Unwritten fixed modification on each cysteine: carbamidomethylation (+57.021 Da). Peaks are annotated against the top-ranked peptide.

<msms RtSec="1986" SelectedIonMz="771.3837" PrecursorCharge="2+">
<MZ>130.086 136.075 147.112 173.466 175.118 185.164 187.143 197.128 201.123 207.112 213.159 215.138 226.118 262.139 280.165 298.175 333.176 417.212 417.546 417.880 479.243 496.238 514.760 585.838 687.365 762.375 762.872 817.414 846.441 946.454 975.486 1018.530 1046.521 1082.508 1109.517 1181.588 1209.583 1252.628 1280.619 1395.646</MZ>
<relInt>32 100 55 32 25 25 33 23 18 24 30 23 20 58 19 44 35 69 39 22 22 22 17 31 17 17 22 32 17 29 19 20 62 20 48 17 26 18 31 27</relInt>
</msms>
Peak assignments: y1-17 (130.086) | Imm-Y (136.075) | y1 (147.112) | LT-28 internal (187.143) | LT-18 internal (197.128) | SL internal (201.123) | LT internal (215.138) | y2 (262.139) | y3 (333.176) | b9-18(2+) (479.243) | y4 (496.238) | b10-18(2+) (514.760) | p-18(2+) (762.375) | p-17(2+) (762.872) | b9 (975.486) | a10 (1018.530) | b10 (1046.521) | a11 (1181.588) | b11 (1209.583) | a12 (1252.628) | b12 (1280.619) | b13 (1395.646)
Proposed sequence: RPGFSESLTAYADK, 0.90
Modifications: none; Formula: C68H104N18O23; Monoisotopic mass: 1540.7522 Da; Precursor error: +0.4 ppm; Bond coverage: 5 of 13; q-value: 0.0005; Neutral mass: 1540.753 Da; Stretches of unproven order: R1-T9

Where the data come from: Enzyme used for proteolysis: trypsin. Instrument: Orbitrap Fusion, HCD.